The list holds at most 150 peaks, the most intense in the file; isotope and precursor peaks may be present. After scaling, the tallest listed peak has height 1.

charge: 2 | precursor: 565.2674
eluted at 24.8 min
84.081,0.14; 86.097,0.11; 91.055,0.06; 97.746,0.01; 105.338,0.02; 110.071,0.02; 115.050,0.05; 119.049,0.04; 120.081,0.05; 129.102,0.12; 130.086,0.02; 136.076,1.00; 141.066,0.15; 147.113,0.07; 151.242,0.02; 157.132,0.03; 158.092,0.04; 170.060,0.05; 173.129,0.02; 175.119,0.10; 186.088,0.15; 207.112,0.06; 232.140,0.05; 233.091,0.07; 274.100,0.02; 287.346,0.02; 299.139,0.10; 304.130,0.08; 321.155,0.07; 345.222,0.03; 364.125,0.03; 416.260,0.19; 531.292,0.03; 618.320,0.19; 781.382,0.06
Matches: {"GGAYYSDAAVR": "99%"}
Formula: C49H72N14O17
Error: +0.2 ppm
Cleavages seen: 8 of 10
Source protein: 6-phospho-beta-glucosidase (BG04_3065, A0A0B6ADP9)
Protein's organism: Priestia megaterium
Observed mass: 1128.520 Da
Order not shown by the fragments: A9-V10
Peak annotations: Y immonium = 136.076, y4 = 416.260, y6 = 618.320, b3 = 186.088, y1 = 175.119, y7 = 781.382, b2 = 115.050, a3 = 158.092, y3 = 345.222, y5 = 531.292

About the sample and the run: The origin of the sample is Priestia megaterium NBRC 15308 = ATCC 14581. Experimental condition: strain: NBRC 15308 (ATCC 14581). The digesting enzyme was trypsin. Measured on Q Exactive.